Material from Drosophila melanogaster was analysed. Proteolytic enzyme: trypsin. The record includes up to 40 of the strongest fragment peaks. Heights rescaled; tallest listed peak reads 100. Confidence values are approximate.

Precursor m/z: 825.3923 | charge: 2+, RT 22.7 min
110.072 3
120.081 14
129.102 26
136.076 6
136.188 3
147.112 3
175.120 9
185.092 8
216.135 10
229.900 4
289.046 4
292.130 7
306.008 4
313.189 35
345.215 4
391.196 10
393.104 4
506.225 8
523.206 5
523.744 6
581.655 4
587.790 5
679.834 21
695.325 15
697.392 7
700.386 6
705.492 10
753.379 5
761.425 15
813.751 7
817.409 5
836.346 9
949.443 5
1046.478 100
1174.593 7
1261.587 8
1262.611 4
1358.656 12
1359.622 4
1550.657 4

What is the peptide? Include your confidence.
- SGFPSKPITNDDTDR: 99%

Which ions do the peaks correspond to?
F immonium (120.081) | y1 (175.120) | internal PS (185.092) | internal SK (216.135) | b3 (292.130) | internal PSK (313.189) | y3 (391.196) | y4 (506.225) | y9++ (523.744) | y10++ (587.790) | y12++ (679.834) | y7 (836.346) | y9 (1046.478) | y12 (1358.656)

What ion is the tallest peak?
It is y9 at m/z 1046.478: the last 9 residues (PITNDDTDR), charge 1+.

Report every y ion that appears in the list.
y1, y3, y4, y7, y9, y10 and y12.

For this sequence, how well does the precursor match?
Error in ppm: +0.5 (calculated m/z 825.3919).